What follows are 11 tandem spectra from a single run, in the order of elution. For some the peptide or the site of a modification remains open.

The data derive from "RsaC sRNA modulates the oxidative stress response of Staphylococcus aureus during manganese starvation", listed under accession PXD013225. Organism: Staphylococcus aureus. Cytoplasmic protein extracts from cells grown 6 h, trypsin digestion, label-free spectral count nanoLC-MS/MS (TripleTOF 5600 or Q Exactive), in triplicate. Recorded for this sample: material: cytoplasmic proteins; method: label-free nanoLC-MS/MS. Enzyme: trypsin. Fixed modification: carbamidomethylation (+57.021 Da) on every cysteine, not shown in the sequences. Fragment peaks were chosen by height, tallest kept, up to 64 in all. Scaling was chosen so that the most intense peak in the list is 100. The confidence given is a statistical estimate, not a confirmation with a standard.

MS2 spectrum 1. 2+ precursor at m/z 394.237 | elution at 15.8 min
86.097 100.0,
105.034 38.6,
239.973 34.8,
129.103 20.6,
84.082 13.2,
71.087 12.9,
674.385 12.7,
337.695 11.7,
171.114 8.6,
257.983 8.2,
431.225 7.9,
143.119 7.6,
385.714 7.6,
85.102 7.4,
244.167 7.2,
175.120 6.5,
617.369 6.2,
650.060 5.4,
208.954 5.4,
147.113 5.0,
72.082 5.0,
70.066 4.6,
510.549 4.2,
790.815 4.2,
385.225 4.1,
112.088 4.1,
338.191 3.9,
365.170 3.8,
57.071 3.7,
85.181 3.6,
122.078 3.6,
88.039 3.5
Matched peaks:
70.066,imm(P)
84.082,imm(K-NH3)
86.097,imm(L/I)
129.103,y1-H2O
143.119,a2
147.113,y1
171.114,b2
244.167,y2
337.695,y7^2
617.369,y6
674.385,y7
Assignment: IGSGKTPK
Confidence in the match: fair, 65%

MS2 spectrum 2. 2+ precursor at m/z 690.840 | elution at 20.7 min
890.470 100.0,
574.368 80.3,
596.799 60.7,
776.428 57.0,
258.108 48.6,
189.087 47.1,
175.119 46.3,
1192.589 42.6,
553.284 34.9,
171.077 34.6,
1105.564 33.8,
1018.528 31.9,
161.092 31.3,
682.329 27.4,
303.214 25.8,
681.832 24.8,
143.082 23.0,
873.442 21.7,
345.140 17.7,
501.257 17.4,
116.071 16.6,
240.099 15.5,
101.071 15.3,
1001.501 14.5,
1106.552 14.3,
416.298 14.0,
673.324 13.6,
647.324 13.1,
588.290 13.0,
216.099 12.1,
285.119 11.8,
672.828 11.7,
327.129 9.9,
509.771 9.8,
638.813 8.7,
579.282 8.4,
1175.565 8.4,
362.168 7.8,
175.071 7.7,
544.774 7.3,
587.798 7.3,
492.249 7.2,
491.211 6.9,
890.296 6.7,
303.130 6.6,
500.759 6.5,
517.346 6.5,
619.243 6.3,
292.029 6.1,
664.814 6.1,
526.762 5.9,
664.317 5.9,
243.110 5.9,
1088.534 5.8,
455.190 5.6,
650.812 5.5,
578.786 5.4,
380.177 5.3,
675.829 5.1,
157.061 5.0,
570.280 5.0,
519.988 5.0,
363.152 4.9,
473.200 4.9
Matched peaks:
101.071,imm(Q)
157.061,SS-H2O internal
161.092,a2
171.077,b2-H2O
175.071,SS internal
175.119,y1
189.087,b2
216.099,SQ internal
243.110,QN internal
258.108,b3-H2O
285.119,SSQ-H2O internal
303.130,SSQ internal
303.214,y2
345.140,b4-H2O
363.152,b4
416.298,y3
473.200,b5-H2O
491.211,b5
500.759,y9-H2O^2
501.257,y9-NH3^2
509.771,y9^2
517.346,y4
544.774,y10-NH3^2
553.284,y10^2
574.368,y5
587.798,y11-H2O^2
588.290,y11-NH3^2
596.799,y11^2
638.813,y12-NH3^2
647.324,y12^2
681.832,p-H2O^2
682.329,p-NH3^2
776.428,y7
873.442,y8-NH3
890.470,y8
1001.501,y9-NH3
1018.528,y9
1088.534,y10-NH3
1105.564,y10
1175.565,y11-NH3
1192.589,y11
Assignment: STSSQNSDGTIKR
Confidence in the match: firm, 99%
Order not shown by the fragments: S7-D8

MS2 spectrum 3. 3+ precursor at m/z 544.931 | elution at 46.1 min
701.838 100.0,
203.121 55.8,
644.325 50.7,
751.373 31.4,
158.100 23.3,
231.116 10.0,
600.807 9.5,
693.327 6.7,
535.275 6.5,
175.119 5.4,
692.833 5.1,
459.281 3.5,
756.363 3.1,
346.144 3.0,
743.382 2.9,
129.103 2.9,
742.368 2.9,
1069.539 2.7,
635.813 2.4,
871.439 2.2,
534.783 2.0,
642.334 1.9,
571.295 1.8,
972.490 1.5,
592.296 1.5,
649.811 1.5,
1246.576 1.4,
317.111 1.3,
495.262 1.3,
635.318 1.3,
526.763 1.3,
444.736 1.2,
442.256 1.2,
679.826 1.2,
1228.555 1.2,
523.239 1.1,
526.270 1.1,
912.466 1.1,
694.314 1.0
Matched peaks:
175.119,y1
203.121,a2
231.116,b2
317.111,DSN internal
346.144,b3
442.256,y3-NH3
444.736,y7^2
459.281,y3
495.262,y8^2
534.783,y9-H2O^2
535.275,y9-NH3^2
571.295,y4-NH3
592.296,y10-NH3^2
600.807,y10^2
635.318,y11-H2O^2
635.813,y11-NH3^2
642.334,y5-NH3
644.325,y11^2
692.833,y12-H2O^2
693.327,y12-NH3^2
701.838,y12^2
742.368,y13-H2O^2
743.382,y6-NH3
751.373,y13^2
871.439,y7-NH3
972.490,y8-NH3
1069.539,y9-NH3
Assignment: MVDSNPTQTAEQRR
Confidence in the match: firm, 99%
Source protein: ATP synthase subunit delta (atpH, P63658) | Order not shown by the fragments: N5-P6, Q8-E11, Q12-R13

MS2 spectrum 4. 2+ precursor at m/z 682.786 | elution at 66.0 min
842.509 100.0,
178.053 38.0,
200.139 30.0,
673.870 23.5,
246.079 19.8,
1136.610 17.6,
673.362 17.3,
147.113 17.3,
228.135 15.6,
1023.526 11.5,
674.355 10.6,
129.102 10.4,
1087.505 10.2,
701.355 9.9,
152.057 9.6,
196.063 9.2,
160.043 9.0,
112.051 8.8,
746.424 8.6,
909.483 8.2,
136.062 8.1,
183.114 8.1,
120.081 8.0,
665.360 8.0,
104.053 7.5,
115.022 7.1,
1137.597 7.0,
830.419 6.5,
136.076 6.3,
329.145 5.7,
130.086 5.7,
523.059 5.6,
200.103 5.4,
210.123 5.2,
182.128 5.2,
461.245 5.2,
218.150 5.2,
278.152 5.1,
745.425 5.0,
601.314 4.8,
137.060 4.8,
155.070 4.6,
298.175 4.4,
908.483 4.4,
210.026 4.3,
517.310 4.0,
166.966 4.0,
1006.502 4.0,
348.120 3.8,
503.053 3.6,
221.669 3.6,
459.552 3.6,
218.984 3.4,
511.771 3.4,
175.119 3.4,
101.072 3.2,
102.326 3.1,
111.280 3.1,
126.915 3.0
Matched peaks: no ion series assigned
Assignment: none found

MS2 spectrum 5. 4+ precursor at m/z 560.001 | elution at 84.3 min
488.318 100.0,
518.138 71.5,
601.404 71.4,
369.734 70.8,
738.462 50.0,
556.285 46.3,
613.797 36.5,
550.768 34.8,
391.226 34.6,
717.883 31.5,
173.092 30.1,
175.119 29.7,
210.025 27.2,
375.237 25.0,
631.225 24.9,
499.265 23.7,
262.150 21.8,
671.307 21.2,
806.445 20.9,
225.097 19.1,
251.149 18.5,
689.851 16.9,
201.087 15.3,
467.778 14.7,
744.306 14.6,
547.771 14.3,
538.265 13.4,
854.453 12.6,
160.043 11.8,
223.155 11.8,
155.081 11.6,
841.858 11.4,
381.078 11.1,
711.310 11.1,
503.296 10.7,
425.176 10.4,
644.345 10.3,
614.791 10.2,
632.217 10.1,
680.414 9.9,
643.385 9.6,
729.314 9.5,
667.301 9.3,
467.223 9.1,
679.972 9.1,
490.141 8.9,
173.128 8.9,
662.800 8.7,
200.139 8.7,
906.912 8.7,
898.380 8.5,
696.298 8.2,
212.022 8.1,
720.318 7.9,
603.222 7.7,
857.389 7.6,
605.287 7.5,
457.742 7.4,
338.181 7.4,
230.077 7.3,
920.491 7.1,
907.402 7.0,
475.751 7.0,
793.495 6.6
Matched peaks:
173.092,a2
175.119,y1
201.087,b2
338.181,SHL internal
391.226,y6^2
425.176,b4
467.223,ESHL internal
499.265,y8^2
538.265,b5
547.771,y9-NH3^2
556.285,y9^2
605.287,y10-NH3^2
613.797,y10^2
662.800,y11-NH3^2
667.301,b6
671.307,y11^2
720.318,y12-NH3^2
841.858,y14-NH3^2
906.912,y15^2
Assignment: AESHLENDDDNTDIHRAER
Confidence in the match: firm, 99%
Source protein: ATP synthase epsilon chain (atpC, P63664) | Order not shown by the fragments: A1-E2, S3-H4, N7-D8, T12-D13, I14-E18

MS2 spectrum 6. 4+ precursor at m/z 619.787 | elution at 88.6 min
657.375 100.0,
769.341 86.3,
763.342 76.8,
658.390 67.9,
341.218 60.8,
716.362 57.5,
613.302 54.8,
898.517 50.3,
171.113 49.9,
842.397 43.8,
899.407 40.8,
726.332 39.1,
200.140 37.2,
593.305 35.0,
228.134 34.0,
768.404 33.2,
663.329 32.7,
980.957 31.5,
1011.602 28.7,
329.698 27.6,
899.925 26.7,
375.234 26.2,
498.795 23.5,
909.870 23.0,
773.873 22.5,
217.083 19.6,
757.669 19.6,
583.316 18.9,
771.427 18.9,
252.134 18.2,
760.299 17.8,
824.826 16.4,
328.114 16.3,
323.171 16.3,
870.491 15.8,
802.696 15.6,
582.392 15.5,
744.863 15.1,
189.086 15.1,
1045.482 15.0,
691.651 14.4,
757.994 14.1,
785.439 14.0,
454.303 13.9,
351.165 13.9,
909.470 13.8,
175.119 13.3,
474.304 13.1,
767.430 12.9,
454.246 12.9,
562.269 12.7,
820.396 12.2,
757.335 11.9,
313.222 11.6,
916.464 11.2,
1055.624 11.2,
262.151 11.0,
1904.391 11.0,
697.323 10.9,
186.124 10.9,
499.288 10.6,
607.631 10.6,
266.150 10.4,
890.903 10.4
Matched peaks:
171.113,b2
175.119,y1
262.151,y2
329.698,y6^2
375.234,y3
474.304,y4
658.390,y6
697.323,y17^3
716.362,y12^2
726.332,y18^3
769.341,y19^3
773.873,y13^2
842.397,y14^2
890.903,y15-NH3^2
899.407,y15^2
909.870,b15^2
916.464,y8
980.957,y16^2
1045.482,y17^2
Assignment: AVESEYNHDERTEEEPSVLSR
Confidence in the match: firm, 99%
Order not shown by the fragments: A1-V2, E10-E13, P16-S17
Probably co-isolated: NLLLQPPMKGK, 2+, precursor 619.87. Ions: b2 228.134, b3 341.218, b4 454.303, y6 657.375, y7 785.439, y8 898.517, y9 1011.602

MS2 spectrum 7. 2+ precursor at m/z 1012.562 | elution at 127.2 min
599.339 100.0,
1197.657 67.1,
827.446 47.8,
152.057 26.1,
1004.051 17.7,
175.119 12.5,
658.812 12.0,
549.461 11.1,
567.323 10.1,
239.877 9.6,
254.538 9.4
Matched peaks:
175.119,y1
599.339,b5
827.446,b7
1004.051,p-NH3^2
1197.657,y10
Assignment: IKVEELDPENNRVILSR
Confidence in the match: tentative, 60%

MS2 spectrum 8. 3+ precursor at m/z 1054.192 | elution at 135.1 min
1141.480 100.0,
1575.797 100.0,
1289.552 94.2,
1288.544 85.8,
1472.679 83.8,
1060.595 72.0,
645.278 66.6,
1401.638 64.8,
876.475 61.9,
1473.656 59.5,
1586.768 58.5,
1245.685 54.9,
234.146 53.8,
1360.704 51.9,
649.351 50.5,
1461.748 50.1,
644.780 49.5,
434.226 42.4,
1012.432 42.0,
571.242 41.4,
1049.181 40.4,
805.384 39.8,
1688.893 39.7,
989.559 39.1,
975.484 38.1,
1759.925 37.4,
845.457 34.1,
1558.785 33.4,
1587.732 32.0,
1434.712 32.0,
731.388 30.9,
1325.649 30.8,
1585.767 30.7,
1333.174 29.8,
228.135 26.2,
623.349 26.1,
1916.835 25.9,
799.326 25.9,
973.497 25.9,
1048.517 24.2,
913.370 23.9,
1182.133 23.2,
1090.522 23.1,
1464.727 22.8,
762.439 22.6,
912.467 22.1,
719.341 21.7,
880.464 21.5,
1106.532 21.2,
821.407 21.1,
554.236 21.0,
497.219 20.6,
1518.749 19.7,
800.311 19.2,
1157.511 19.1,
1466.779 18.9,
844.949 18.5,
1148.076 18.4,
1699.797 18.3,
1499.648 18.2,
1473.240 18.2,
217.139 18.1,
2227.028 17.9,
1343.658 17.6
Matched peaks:
217.139,a2
228.135,IN internal
234.146,y2
434.226,y4
497.219,b4
554.236,b5
571.242,b10^2
623.349,y12^2
644.780,b11^2
645.278,b11^2 13C
649.351,y6
731.388,y14^2
762.439,y7
799.326,b7
844.949,y16^2
845.457,y16^2 13C
876.475,y8
880.464,y17^2
913.370,b8
989.559,y9
1012.432,b9
1048.517,p-NH3^3
1060.595,y10
1141.480,b10
1245.685,y12
1288.544,b11
1289.552,b11 13C
1343.658,y13-NH3
1360.704,y13
1401.638,b12
1461.748,y14
1472.679,b13
1558.785,y15-NH3
1575.797,y15
1585.767,b14
1586.768,b14 13C
1688.893,y16
1699.797,b15
1759.925,y17
Assignment: MIDHGMNNVEFIAINTDGQALNLSKAESK
Confidence in the match: good, 90%
Order not shown by the fragments: M1-H4, M6-N7, G18-Q19, S24-K25, A26-E27, S28-K29

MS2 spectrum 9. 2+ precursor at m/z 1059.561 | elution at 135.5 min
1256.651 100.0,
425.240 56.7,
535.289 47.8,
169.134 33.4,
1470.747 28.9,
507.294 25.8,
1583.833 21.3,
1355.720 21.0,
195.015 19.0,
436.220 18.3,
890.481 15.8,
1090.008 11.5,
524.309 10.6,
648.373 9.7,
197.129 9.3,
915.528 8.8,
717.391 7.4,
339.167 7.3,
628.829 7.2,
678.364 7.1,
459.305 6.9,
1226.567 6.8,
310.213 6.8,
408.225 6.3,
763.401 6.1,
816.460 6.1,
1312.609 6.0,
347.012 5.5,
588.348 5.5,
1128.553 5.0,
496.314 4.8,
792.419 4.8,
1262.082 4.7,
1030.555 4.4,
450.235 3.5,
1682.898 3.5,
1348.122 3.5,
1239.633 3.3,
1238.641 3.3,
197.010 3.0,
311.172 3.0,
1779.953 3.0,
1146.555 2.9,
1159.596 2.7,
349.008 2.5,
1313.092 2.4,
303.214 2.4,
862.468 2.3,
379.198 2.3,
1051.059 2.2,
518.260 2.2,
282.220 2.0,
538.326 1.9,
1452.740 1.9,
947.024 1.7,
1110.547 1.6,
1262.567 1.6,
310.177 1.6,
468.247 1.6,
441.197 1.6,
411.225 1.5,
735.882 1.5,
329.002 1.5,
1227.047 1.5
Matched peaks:
169.134,PV-CO internal
197.129,PV internal
303.214,y2
310.213,LPV internal
311.172,a3
339.167,b3
408.225,a4
425.240,PVLD internal
436.220,b4
441.197,DVPE internal
459.305,y4
507.294,a5
518.260,b5-NH3
524.309,PVLDV internal
535.289,b5
588.348,y5
628.829,y11^2
648.373,b6
678.364,y12^2
717.391,y6
735.882,y13^2
763.401,b7
792.419,y14^2
816.460,y7
862.468,b8
890.481,y16^2
915.528,y8
947.024,y17^2
1030.555,y9
1159.596,y10
1238.641,y11-H2O
1239.633,y11-NH3
1256.651,y11
1355.720,y12
1452.740,y13-H2O
1470.747,y13
1583.833,y14
1682.898,y15
1779.953,y16
Assignment: [Gln->pyro-Glu]-QNLPVLDVPEDVVEEGVRK
Confidence in the match: firm, 99%
Source protein: Transketolase (tkt, P66962) | Order not shown by the fragments: Q1-N2, G16-V17, R18-K19

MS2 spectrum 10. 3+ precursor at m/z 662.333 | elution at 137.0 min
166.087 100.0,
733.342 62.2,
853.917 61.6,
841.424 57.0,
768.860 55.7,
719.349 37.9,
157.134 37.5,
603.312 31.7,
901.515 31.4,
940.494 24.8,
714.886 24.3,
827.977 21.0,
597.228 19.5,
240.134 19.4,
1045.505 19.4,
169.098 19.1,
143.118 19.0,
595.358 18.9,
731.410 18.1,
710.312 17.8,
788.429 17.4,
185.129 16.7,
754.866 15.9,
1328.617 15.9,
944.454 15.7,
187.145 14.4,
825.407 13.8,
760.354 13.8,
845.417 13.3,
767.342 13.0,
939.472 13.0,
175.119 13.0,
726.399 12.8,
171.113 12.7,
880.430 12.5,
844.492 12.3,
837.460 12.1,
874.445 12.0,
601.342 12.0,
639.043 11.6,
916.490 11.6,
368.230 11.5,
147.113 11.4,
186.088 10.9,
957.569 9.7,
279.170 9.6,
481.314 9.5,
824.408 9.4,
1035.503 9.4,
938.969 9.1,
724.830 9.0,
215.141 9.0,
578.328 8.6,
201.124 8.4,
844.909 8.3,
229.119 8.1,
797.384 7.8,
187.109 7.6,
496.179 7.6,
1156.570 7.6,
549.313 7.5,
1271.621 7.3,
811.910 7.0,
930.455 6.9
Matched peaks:
143.118,IG-CO internal
157.134,AL-CO internal
166.087,y1
169.098,PA internal
171.113,IG internal
185.129,AL internal
201.124,VT internal
240.134,PAA internal
279.170,y2
368.230,b4
481.314,b5
578.328,b6-NH3
595.358,b6
724.830,b14-NH3^2
726.399,b7
733.342,b14^2
760.354,b15-NH3^2
768.860,b15^2
824.408,b8-NH3
825.407,b16^2
841.424,b8
844.909,y16^2
845.417,y16^2 13C
853.917,b17^2
880.430,y17^2
940.494,b9
944.454,y9
1045.505,y10
1156.570,b11
1328.617,b13
Assignment: KPAALNMDVTDDGHAIGLF
Confidence in the match: firm, 99%
Source protein: Formate--tetrahydrofolate ligase (fhs, Q99TD2) | Order not shown by the fragments: K1-P2, D12-G13

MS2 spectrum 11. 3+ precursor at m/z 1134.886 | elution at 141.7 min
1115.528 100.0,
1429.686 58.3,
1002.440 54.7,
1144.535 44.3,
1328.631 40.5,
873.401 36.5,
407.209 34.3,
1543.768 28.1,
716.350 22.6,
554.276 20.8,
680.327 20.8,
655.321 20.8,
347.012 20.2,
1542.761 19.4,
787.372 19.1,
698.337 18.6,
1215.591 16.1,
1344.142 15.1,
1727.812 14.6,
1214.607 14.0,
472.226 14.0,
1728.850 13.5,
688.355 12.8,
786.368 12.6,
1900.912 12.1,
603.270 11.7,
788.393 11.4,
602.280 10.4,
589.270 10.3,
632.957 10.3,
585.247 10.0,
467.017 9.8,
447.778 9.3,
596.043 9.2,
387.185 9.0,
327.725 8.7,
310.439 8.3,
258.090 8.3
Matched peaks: no ion series assigned
Assignment: no confident match